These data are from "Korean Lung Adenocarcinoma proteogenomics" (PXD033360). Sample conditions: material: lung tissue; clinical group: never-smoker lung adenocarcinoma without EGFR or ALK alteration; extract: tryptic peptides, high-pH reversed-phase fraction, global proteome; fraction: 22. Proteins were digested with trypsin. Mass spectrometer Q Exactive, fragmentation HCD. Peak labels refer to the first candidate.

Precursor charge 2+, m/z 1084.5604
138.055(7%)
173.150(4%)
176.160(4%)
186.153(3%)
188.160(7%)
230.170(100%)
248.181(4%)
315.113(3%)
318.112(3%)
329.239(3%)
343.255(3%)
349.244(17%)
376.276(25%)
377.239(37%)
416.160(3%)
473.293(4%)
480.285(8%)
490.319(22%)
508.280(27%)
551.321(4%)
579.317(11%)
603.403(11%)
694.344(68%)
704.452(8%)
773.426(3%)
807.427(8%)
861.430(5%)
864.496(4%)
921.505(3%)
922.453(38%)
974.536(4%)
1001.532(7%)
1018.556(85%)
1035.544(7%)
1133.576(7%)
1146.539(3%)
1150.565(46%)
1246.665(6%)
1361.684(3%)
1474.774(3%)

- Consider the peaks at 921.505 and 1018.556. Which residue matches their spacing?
  Observed 97.051, residue mass 97.053, matched to proline (P).

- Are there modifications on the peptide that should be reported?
  Yes, it has a TMT 6/10/11-plex tag on the N-terminus, carbamidomethylation on C11 and a TMT 6/10/11-plex tag on K15.

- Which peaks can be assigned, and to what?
  cleaved tag at 230.170, y7 at 1018.556, b4 at 694.344, b8 at 1150.565, b6 at 922.453, b1 at 377.239, b2 at 508.280, y1 at 376.276, y2 at 490.319, a1 at 349.244, y3 at 603.403, b3 at 579.317, b5 at 807.427, a2 at 480.285, y4 at 704.452, b7 at 1035.544, y7-NH3 at 1001.532, y8 at 1133.576, y9 at 1246.665, a3 at 551.321, y2-NH3 at 473.293, y6 at 921.505, y10 at 1361.684, int MAD at 318.112, y11 at 1474.774, int PGC[Carbamidomethyl]T at 416.160, int PGC[Carbamidomethyl] at 315.113

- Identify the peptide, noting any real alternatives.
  {"[TMT6plex]-FMADIDLDPGC[Carbamidomethyl]TLNK[TMT6plex]": 0.99}

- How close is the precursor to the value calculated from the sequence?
  We calculate m/z 1084.5602, so the error is +0.2 ppm.

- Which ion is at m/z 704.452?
  That's y4 at m/z 704.452, in other words the last 4 residues (TLNK), charge 1+.

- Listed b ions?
  b1, b2, b3, b4, b5, b6, b7 and b8.

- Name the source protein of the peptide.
  Threonine--tRNA ligase 1, cytoplasmic (TARS1, P26639), residues 646 to 660.